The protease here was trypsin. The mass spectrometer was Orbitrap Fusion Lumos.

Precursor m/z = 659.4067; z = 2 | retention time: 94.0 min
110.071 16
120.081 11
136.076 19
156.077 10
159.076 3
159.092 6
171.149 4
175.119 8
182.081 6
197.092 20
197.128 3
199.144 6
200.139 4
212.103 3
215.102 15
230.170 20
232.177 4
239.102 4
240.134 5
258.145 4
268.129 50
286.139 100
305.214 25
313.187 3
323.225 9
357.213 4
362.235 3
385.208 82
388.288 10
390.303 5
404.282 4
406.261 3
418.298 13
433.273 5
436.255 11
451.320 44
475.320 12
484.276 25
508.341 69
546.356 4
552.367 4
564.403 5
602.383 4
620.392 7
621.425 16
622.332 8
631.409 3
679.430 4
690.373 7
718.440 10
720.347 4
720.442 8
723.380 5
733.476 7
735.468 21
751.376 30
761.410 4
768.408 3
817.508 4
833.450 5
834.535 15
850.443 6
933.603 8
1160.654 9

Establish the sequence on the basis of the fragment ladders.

At charge 2+, a precursor m/z of 659.4067 gives a neutral mass of 1316.799 Da.

Series: y; read from: C-terminus; start: water plus a proton (19.018):
y1 451.320: +432.302 = K(+304.21)
y2 508.341: +57.021 = G
y3 621.425: +113.084 = L/I
y4 735.468: +114.043 = N
y5 834.535: +99.067 = V
y6 933.603: +99.068 = V
Final y -> MH+: 384.20 = an unassigned stretch

Reading from the N-terminal end, the b series starts at a proton (1.007):
b2 215.102: +214.095 = possibly D + V
b3 286.139: +71.037 = A
b4 385.208: +99.069 = V
b5 484.276: +99.068 = V

These singly charged ions give only part of the sequence: {214.095}AVVVNLGK[TMTpro]. I and L are not distinguished.

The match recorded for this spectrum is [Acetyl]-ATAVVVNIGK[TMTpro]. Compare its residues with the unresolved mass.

Gap 214.095 -> [Acetyl]-AT (214.095)
Its calculated mass is 1316.799 Da, and the precursor gives 1316.799.

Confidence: 99%
Fragment assignments: 171.15 [int(VV-28)]; 197.09 [b(2)-18]; 199.14 [int(VV)]; 215.10 [b(2)]; 258.15 [a(3)]; 268.13 [b(3)-18]; 286.14 [b(3)]; 305.21 [tag ion]; 313.19 [int(VVN)]; 357.21 [a(4)]; 385.21 [b(4)]; 451.32 [y(1)]; 484.28 [b(5)]; 508.34 [y(2)]; 621.43 [y(3)]; 718.44 [y(4)-17]; 735.47 [y(4)]; 817.51 [y(5)-17]; 834.54 [y(5)]; 933.60 [y(6)]